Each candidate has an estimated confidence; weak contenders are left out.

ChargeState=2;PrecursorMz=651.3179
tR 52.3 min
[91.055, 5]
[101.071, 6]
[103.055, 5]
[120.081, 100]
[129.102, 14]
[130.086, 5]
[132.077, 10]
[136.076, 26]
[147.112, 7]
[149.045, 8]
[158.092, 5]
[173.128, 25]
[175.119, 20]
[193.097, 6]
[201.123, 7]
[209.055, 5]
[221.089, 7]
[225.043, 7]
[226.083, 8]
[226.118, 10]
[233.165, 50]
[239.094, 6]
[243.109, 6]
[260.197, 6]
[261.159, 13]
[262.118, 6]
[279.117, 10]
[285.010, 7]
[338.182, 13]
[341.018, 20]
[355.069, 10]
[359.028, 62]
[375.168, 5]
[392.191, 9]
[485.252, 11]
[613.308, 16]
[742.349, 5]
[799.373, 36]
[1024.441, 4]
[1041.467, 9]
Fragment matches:
101.07  imm. Q
120.08  imm. F
136.08  imm. Y
158.09  y1-NH3
175.12  y1
233.17  a2
243.11  int. NQ
261.16  b2
262.12  int. FN
338.18  y2
485.25  y3
613.31  y4
742.35  y5
799.37  y6
1024.44  y8-NH3
1041.47  y8
Top hit: LFNQGEQFYR
Reliability: very strong, 99%
Other contenders: n/a
Modifications: none; From protein: Peptidase M23 family protein (BG04_5361, A0A0B6AQS7); Position in protein: 49-58; Organism: Priestia megaterium; Measured neutral mass: 1300.621 Da; Order not fixed by the main ion series: L1-F2, N3-Q4

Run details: The origin of the sample is Priestia megaterium NBRC 15308 = ATCC 14581. Sample details: strain: NBRC 15308 (ATCC 14581). Proteins were cut into peptides with trypsin. Analysis was carried out on Q Exactive.